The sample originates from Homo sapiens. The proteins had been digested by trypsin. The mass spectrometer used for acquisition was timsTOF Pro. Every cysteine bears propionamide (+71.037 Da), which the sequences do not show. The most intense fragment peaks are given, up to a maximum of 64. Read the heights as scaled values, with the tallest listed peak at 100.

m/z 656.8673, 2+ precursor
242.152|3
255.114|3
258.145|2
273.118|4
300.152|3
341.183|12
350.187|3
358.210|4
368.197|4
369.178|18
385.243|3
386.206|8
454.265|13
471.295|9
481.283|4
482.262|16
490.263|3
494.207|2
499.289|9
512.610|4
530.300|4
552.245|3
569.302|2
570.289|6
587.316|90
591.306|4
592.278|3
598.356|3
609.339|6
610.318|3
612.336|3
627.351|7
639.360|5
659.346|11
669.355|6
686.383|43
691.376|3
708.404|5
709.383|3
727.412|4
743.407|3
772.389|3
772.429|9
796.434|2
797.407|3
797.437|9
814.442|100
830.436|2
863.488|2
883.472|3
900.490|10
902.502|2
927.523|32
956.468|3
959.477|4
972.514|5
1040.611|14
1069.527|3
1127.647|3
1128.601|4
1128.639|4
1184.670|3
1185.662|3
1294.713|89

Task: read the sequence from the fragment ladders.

The precursor m/z of 656.8673 at charge 2+ translates to a neutral mass of 1311.720 Da.

y ladder as read from the C-terminus, with water plus a proton (19.018) as the base:
y(n) 490.263: +471.245 = a gap, left open
y(n) 587.316: +97.053 = P
y(n) 686.383: +99.067 = V
y(n) 814.442: +128.059 = Q
y(n) 927.523: +113.081 = L/I
y(n) 1040.611: +113.088 = L/I
y(n) 1127.647: +87.036 = S
y(n) 1184.670: +57.023 = G
Subtracting the last y ion from MH+: 128.06 = Q

Series: b; read from: N-terminus; start: a proton (1.007):
b(n) 273.118: +272.111 = a gap, left open
b(n) 386.206: +113.088 = L/I
b(n) 499.289: +113.083 = L/I
b(n) 627.351: +128.062 = Q

Result: QGSLLQVP[471.245 Da], incomplete where a mass is shown. Mass does not tell L from I, so L stands for either.

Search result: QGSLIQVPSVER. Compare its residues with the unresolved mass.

471.245: SVER, 471.244 by calculation
Its calculated mass is 1311.715 Da, and the precursor gives 1311.720.

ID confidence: 0.99
Interpreted peaks:
- y7, 814.44
- y5, 587.32
- y6, 686.38
- y8, 927.52
- b4-NH3, 369.18
- b5-NH3, 482.26
- y9, 1040.61
- a5, 471.30
- b5, 499.29
- b4, 386.21
- b6, 627.35
- b6-H2O, 609.34
- y5-NH3, 570.29
- y6-NH3, 669.36
- b7-H2O, 708.40
- b5-H2O, 481.28
- a4, 358.21
- b4-H2O, 368.20
- b3, 273.12
- b7-NH3, 709.38
- y4, 490.26
- y7-NH3, 797.41
- b6-NH3, 610.32
- y10, 1127.65
- y11, 1184.67
- int. IQ, 242.15
- b3-H2O, 255.11
- y5-H2O, 569.30
- y7-H2O, 796.43
- int. GSL, 258.15